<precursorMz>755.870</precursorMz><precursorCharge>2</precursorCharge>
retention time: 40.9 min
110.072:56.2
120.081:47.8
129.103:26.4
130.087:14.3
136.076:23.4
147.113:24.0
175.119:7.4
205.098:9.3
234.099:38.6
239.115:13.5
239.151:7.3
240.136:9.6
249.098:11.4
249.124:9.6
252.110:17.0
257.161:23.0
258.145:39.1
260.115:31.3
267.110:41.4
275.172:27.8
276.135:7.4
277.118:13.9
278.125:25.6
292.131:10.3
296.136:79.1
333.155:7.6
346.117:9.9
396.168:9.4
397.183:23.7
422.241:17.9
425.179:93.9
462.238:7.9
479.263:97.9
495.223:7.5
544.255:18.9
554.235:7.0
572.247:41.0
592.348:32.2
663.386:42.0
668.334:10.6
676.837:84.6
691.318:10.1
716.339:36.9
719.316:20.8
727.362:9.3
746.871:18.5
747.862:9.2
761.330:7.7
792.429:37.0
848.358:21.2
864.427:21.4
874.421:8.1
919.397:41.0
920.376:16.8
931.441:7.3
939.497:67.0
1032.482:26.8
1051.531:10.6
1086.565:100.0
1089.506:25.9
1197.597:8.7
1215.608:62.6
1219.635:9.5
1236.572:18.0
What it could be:
1. GTHEFFEAIGFQK, 99%
Chemical formula: C71H99N17O20 | Bond coverage: 12 of 12 | Protein's organism: Homo sapiens | Measured neutral mass: 1509.725 Da | Order not fixed by the main ion series: none
Peaks accounted for: 110.07 Imm-H, 120.08 Imm-F, 129.10 y1-H2O, 130.09 y1-NH3, 147.11 y1, 205.10 GF internal, 239.12 TH internal, 249.10 HE-H2O internal, 249.12 EF-CO internal, 257.16 y2-H2O, 258.15 y2-NH3, 267.11 HE internal, 275.17 y2, 276.14 FQ internal, 277.12 EF internal, 278.13 b3-H2O, 296.14 b3, 333.16 GFQ internal, 397.18 a4, 422.24 y3, 425.18 b4, 462.24 y4-NH3, 479.26 y4, 495.22 FFEA internal, 544.26 a5, 554.24 b5-H2O, 572.25 b5, 592.35 y5, 663.39 y6, 676.84 y11^2, 691.32 a6, 719.32 b6, 727.36 y12^2, 746.87 p-H2O^2, 792.43 y7, 848.36 b7, 919.40 b8, 939.50 y8, 1032.48 b9, 1086.57 y9, 1089.51 b10, 1197.60 y10-H2O, 1215.61 y10, 1236.57 b11

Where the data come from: Sample source (organism): Homo sapiens. Fragmented by HCD.